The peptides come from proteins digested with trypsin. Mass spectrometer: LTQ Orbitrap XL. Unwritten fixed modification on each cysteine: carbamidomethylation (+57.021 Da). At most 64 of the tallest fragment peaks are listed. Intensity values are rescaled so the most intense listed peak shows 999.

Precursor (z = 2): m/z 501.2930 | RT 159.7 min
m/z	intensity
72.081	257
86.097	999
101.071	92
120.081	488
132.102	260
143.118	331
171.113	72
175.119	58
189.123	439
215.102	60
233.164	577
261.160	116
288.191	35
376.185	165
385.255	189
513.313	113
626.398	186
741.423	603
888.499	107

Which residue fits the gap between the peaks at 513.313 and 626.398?
Measured gap 113.085 versus residue mass 113.084: a match to leucine or isoleucine (L/I).

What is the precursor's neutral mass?
1000.571 Da, where the mass equals 2 times (m/z − 1.00728).

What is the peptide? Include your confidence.
1. LFDIQPLR (confidence 99%)

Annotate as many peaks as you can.
mz,ion
86.097,Imm-L/I
101.071,Imm-Q
120.081,Imm-F
175.119,y1
233.164,a2
261.160,b2
376.185,b3
385.255,y3
513.313,y4
626.398,y5
741.423,y6
888.499,y7

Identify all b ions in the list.
b2 and b3.

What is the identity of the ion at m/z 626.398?
The ion observed at m/z 626.398 is y5. It represents the last 5 residues (IQPLR), charge 1+.